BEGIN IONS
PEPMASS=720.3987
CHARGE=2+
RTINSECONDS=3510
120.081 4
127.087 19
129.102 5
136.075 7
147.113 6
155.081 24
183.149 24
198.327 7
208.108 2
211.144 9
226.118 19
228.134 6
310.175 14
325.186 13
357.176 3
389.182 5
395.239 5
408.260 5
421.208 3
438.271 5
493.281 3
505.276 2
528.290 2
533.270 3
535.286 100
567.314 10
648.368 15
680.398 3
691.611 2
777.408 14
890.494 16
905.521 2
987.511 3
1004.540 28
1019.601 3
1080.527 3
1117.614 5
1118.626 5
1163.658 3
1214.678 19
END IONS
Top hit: GPAPLNLEIPQYK
Confidence: high, 99%
Elemental formula: C67H106N16O19 | Theoretical neutral mass: 1438.7820 Da | Mass error: +0.6 ppm | Intensity explained: 90% | Backbone bonds with an ion: 10 of 12 | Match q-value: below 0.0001 | Protein match: Cytochrome b-c1 complex subunit Rieske, mitochondrial (G4VNI0) | Position in protein: 248-260 | Protein's organism: Schistosoma mansoni | Measured neutral mass: 1438.783 Da | Stretches of unproven order: G1-P2, P10-Q11
Annotated peaks: y1 (147.113), y2 (310.175), y4 (535.286), y5 (648.368), y6 (777.408), y7 (890.494), y8 (1004.540), y9 (1117.614), y10 (1214.678), b2 (155.081), b3 (226.118), y1-H2O (129.102), y3-NH3 (421.208), y8-NH3 (987.511), b3-H2O (208.108), b6-NH3 (533.270), a2 (127.087), int. PL-CO (183.149), int. PL (211.144), int. LN (228.134), int. PLN (325.186), int. NLE (357.176), int. PQY (389.182), int. PLNL (438.271), int. PLNLE (567.314), int. PLNLEI (680.398), imm(Y) (136.075), y9 iso1 (1118.626)

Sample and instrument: Organism(s): Schistosoma mansoni. Sample details: material: esophageal fragment of adult worm; time: adult, 45 days after mouse infection. Enzyme: trypsin. The mass spectrometer used for acquisition was Q Exactive HF.